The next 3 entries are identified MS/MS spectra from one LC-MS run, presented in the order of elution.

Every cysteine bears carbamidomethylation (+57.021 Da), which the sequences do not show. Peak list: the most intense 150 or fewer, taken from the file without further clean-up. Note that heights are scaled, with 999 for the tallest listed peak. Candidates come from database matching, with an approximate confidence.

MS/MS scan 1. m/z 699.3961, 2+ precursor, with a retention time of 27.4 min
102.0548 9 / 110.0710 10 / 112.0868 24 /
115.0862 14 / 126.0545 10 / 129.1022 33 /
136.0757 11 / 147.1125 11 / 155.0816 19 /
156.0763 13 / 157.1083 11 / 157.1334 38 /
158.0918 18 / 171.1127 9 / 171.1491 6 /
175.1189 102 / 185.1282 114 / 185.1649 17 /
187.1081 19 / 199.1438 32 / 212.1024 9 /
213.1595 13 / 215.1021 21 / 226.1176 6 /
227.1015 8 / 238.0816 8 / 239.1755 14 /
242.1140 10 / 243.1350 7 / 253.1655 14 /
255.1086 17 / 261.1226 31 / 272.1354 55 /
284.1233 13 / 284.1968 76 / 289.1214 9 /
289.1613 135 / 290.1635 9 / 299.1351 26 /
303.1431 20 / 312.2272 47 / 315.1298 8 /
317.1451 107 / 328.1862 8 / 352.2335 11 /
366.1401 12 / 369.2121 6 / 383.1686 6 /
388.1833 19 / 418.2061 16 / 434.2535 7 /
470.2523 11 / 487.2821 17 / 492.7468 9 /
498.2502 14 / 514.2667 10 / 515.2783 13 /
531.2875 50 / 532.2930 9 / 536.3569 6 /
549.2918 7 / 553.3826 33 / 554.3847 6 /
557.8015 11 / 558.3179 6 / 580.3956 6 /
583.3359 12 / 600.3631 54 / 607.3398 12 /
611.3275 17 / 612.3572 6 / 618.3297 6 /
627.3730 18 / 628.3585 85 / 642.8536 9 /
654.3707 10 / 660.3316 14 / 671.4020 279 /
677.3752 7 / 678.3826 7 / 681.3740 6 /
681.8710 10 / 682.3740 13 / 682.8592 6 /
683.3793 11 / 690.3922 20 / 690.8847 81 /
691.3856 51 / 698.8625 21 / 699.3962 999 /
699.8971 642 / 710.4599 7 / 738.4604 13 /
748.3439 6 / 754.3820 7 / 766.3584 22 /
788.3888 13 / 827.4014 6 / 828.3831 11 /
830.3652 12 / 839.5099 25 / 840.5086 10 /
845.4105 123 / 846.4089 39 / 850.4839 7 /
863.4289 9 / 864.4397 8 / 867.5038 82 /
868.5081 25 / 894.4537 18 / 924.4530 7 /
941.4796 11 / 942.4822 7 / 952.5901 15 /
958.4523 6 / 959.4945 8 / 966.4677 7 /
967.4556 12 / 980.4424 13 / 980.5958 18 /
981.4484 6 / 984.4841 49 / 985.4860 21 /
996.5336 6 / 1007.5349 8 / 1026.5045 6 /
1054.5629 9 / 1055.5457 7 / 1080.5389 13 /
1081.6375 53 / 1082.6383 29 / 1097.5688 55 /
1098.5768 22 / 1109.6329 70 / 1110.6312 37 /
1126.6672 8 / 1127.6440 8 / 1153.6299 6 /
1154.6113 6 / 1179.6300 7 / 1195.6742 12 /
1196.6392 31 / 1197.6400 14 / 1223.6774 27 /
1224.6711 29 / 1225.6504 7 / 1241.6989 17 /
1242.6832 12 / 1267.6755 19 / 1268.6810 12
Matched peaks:
| m/z | ion |
|---|---|
| 175.1189 | y1+ |
| 289.1613 | y2+ |
| 418.2061 | y3+ |
| 531.2875 | y4+ |
| 660.3316 | y5+ |
| 788.3888 | y6+ |
| 845.4105 | y7+ |
| 557.8015 | y9++ |
| 607.3398 | y10++ |
| 642.8536 | y11++ |
| 185.1282 | b2+ |
| 284.1968 | b3+ |
| 553.3826 | b5+ |
| 738.4604 | b7+ |
| 867.5038 | b8+ |
| 434.2535 | b8++ |
| 980.5958 | b9+ |
| 1109.6329 | b10+ |
| 1223.6774 | b11+ |
| 157.1083 | y1-H2O+ |
| 158.0918 | y1-NH3+ |
| 272.1354 | y2-NH3+ |
| 514.2667 | y4-NH3+ |
| 827.4014 | y7-H2O+ |
| 828.3831 | y7-NH3+ |
| 984.4841 | y8-NH3+ |
| 492.7468 | y8-NH3++ |
| 1097.5688 | y9-NH3+ |
| 549.2918 | y9-NH3++ |
| 1196.6392 | y10-NH3+ |
| 1267.6755 | y11-NH3+ |
| 536.3569 | b5-NH3+ |
| 850.4839 | b8-NH3+ |
| 157.1334 | a2+ |
| 839.5099 | a8+ |
| 952.5901 | a9+ |
| 1081.6375 | a10+ |
| 1195.6742 | a11+ |
| 690.3922 | precursor-H2O++ |
| 690.8847 | precursor-NH3++ |
| 699.3962 | precursor++ |
| 171.1127 | internal AV |
| 185.1649 | internal VL-CO |
| 213.1595 | internal VL |
| 243.1350 | internal EL |
| 315.1298 | internal GQE |
| 102.0548 | imm(E) |
| 112.0868 | imm(R-NH3) |
| 290.1635 | y2+ isotope |
| 532.2930 | y4+ isotope |
| 554.3847 | b5+ isotope |
| 691.3856 | precursor-NH3++ isotope |
| 699.8971 | precursor++ isotope |
| 840.5086 | a8+ isotope |
| 846.4089 | y7+ isotope |
| 868.5081 | b8+ isotope |
| 985.4860 | y8-NH3+ isotope |
| 1082.6383 | a10+ isotope |
| 1098.5768 | y9-NH3+ isotope |
| 1110.6312 | b10+ isotope |
| 1197.6400 | y10-NH3+ isotope |
| 1224.6711 | b11+ isotope |
| 1268.6810 | y11-NH3+ isotope |
Suggested sequence: LAVLRGQELENR, 99%
Mods: none
Precursor mass error: -0.7 ppm

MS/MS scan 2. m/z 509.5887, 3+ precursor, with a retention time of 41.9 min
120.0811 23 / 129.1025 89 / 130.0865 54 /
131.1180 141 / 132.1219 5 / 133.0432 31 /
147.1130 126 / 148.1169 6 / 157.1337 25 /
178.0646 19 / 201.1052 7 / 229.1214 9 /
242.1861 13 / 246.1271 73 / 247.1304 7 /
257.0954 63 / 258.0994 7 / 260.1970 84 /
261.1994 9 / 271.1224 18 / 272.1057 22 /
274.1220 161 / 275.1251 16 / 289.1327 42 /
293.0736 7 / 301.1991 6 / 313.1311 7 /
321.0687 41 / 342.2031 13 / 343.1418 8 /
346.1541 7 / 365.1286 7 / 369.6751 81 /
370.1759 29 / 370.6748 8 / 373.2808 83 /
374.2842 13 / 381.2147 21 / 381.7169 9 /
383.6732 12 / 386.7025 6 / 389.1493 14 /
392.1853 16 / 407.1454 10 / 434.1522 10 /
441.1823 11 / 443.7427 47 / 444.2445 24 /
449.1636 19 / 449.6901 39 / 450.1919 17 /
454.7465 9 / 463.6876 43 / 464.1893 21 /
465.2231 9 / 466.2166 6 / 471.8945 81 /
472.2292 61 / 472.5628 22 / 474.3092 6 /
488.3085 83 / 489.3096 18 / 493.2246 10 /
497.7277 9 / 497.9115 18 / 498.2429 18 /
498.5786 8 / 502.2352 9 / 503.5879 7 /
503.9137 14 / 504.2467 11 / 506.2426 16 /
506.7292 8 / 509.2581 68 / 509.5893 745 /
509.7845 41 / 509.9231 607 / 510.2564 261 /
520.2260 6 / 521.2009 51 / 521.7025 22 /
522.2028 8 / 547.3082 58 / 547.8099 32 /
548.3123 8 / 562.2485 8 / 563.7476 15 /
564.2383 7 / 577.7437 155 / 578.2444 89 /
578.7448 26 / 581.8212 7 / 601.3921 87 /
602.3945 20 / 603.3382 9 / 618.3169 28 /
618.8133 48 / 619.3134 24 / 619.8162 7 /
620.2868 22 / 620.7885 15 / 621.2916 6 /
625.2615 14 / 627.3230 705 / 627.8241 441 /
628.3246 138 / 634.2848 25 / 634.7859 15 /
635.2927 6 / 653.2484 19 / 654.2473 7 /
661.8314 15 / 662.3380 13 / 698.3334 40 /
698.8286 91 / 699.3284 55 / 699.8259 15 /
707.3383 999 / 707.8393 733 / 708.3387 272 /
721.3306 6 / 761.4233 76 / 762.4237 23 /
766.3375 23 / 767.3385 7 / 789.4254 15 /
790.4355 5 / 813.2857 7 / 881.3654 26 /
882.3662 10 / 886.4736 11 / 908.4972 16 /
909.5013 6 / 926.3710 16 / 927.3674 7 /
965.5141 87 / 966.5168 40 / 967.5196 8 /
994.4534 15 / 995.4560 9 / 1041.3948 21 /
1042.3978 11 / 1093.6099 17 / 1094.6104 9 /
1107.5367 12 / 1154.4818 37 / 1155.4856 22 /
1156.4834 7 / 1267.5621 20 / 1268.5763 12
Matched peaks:
| m/z | ion |
|---|---|
| 147.1130 | y1+ |
| 260.1970 | y2+ |
| 373.2808 | y3+ |
| 488.3085 | y4+ |
| 601.3921 | y5+ |
| 301.1991 | y5++ |
| 761.4233 | y6+ |
| 381.2147 | y6++ |
| 908.4972 | y7+ |
| 454.7465 | y7++ |
| 965.5141 | y8+ |
| 1093.6099 | y9+ |
| 547.3082 | y9++ |
| 627.3230 | y10++ |
| 707.3383 | y11++ |
| 471.8945 | y11+++ |
| 274.1220 | b2+ |
| 434.1522 | b3+ |
| 562.2485 | b4+ |
| 766.3375 | b6+ |
| 383.6732 | b6++ |
| 926.3710 | b7+ |
| 463.6876 | b7++ |
| 520.2260 | b8++ |
| 1154.4818 | b9+ |
| 577.7437 | b9++ |
| 1267.5621 | b10+ |
| 634.2848 | b10++ |
| 129.1025 | y1-H2O+ |
| 130.0865 | y1-NH3+ |
| 242.1861 | y2-H2O+ |
| 618.3169 | y10-H2O++ |
| 618.8133 | y10-NH3++ |
| 698.3334 | y11-H2O++ |
| 698.8286 | y11-NH3++ |
| 246.1271 | a2+ |
| 503.5879 | precursor-H2O+++ |
| 503.9137 | precursor-NH3+++ |
| 509.5893 | precursor+++ |
| 289.1327 | internal CK |
| 293.0736 | internal CC-CO |
| 321.0687 | internal CC |
| 342.2031 | internal IDI |
| 346.1541 | internal CKG |
| 365.1286 | internal GFC |
| 389.1493 | internal CID |
| 449.1636 | internal CCK |
| 493.2246 | internal CKGF |
| 502.2352 | internal CIDI |
| 120.0811 | imm(F) |
| 133.0432 | imm(C(cam)) |
| 148.1169 | y1+ isotope |
| 247.1304 | a2+ isotope |
| 261.1994 | y2+ isotope |
| 275.1251 | b2+ isotope |
| 374.2842 | y3+ isotope |
| 381.7169 | y6++ isotope |
| 464.1893 | b7++ isotope |
| 472.2292 | y11+++ isotope |
| 472.5628 | y11+++ 2nd isotope |
| 489.3096 | y4+ isotope |
| 504.2467 | precursor-NH3+++ isotope |
| 509.9231 | precursor+++ isotope |
| 510.2564 | precursor+++ 2nd isotope |
| 547.8099 | y9++ isotope |
| 548.3123 | y9++ 2nd isotope |
| 578.2444 | b9++ isotope |
| 578.7448 | b9++ 2nd isotope |
| 602.3945 | y5+ isotope |
| 619.3134 | y10-NH3++ isotope |
| 619.8162 | y10-NH3++ 2nd isotope |
| 627.8241 | y10++ isotope |
| 628.3246 | y10++ 2nd isotope |
| 634.7859 | b10++ isotope |
| 635.2927 | b10++ 2nd isotope |
| 699.3284 | y11-NH3++ isotope |
| 699.8259 | y11-NH3++ 2nd isotope |
| 707.8393 | y11++ isotope |
| 708.3387 | y11++ 2nd isotope |
| 762.4237 | y6+ isotope |
| 767.3385 | b6+ isotope |
| 909.5013 | y7+ isotope |
| 927.3674 | b7+ isotope |
| 966.5168 | y8+ isotope |
| 967.5196 | y8+ 2nd isotope |
| 1094.6104 | y9+ isotope |
| 1155.4856 | b9+ isotope |
| 1156.4834 | b9+ 2nd isotope |
| 1268.5763 | b10+ isotope |
Suggested sequence: LCCKGFCIDILK, 99%
Mods: only the fixed ones
Precursor mass error: -0.8 ppm

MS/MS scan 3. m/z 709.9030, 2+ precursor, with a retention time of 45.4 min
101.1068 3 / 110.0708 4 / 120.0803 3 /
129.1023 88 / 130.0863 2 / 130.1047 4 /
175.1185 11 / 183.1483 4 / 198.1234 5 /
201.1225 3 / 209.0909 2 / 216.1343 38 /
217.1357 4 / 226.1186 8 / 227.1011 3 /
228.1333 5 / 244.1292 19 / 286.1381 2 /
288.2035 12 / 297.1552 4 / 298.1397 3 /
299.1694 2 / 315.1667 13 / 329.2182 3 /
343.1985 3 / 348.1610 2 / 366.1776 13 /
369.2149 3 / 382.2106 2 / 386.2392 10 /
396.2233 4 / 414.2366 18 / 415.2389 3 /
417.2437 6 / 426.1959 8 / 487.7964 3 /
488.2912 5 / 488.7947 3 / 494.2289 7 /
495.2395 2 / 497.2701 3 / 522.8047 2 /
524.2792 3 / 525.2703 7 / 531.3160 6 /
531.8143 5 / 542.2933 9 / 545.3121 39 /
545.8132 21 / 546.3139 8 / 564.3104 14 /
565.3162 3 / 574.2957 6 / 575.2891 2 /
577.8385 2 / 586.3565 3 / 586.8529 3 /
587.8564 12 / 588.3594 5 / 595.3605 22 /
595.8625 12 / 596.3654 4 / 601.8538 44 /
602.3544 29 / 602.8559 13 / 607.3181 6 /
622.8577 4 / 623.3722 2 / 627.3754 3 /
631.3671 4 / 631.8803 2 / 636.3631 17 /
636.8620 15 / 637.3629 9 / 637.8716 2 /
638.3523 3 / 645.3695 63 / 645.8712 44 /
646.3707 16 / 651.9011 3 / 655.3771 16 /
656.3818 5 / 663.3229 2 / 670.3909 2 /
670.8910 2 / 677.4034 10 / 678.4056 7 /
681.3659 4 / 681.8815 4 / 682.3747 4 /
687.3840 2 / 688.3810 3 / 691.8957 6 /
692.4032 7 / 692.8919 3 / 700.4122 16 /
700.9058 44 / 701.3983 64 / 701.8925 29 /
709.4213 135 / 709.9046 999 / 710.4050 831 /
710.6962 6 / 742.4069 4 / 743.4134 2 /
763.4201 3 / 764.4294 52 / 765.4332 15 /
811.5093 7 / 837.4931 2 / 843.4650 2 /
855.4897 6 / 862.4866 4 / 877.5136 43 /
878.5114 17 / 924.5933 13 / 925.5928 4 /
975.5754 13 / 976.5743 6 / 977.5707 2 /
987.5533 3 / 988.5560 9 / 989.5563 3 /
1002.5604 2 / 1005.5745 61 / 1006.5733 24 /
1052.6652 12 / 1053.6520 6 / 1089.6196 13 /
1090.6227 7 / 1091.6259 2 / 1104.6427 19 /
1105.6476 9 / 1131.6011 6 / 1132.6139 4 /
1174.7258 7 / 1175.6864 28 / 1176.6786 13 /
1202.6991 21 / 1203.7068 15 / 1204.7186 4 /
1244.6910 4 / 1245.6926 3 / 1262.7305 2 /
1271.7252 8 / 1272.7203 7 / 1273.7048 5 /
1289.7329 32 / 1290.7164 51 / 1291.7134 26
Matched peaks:
| m/z | ion |
|---|---|
| 175.1185 | y1+ |
| 288.2035 | y2+ |
| 417.2437 | y3+ |
| 564.3104 | y4+ |
| 677.4034 | y5+ |
| 764.4294 | y6+ |
| 877.5136 | y7+ |
| 1005.5745 | y8+ |
| 1104.6427 | y9+ |
| 1175.6864 | y10+ |
| 1290.7164 | y11+ |
| 244.1292 | b2+ |
| 315.1667 | b3+ |
| 414.2366 | b4+ |
| 542.2933 | b5+ |
| 655.3771 | b6+ |
| 742.4069 | b7+ |
| 855.4897 | b8+ |
| 1002.5604 | b9+ |
| 1131.6011 | b10+ |
| 1244.6910 | b11+ |
| 622.8577 | b11++ |
| 987.5533 | y8-H2O+ |
| 988.5560 | y8-NH3+ |
| 226.1186 | b2-H2O+ |
| 227.1011 | b2-NH3+ |
| 297.1552 | b3-H2O+ |
| 298.1397 | b3-NH3+ |
| 396.2233 | b4-H2O+ |
| 524.2792 | b5-H2O+ |
| 525.2703 | b5-NH3+ |
| 638.3523 | b6-NH3+ |
| 837.4931 | b8-H2O+ |
| 101.1068 | a1+ |
| 216.1343 | a2+ |
| 386.2392 | a4+ |
| 700.9058 | precursor-H2O++ |
| 701.3983 | precursor-NH3++ |
| 709.9046 | precursor++ |
| 201.1225 | internal LS |
| 228.1333 | internal VQ |
| 286.1381 | internal DAV |
| 299.1694 | internal AVQ |
| 120.0803 | imm(F) |
| 217.1357 | a2+ isotope |
| 415.2389 | b4+ isotope |
| 565.3162 | y4+ isotope |
| 656.3818 | b6+ isotope |
| 678.4056 | y5+ isotope |
| 710.4050 | precursor++ isotope |
| 743.4134 | b7+ isotope |
| 765.4332 | y6+ isotope |
| 878.5114 | y7+ isotope |
| 989.5563 | y8-NH3+ isotope |
| 1006.5733 | y8+ isotope |
| 1105.6476 | y9+ isotope |
| 1132.6139 | b10+ isotope |
| 1245.6926 | b11+ isotope |
| 1291.7134 | y11+ isotope |
Suggested sequence: KDAVQLSIFELR, 99%
Mods: none
Precursor mass error: -1.0 ppm

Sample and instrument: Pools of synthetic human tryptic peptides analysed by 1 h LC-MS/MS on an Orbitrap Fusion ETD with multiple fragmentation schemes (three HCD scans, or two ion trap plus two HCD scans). Fragmentation | HCD. Source: synthetic peptides.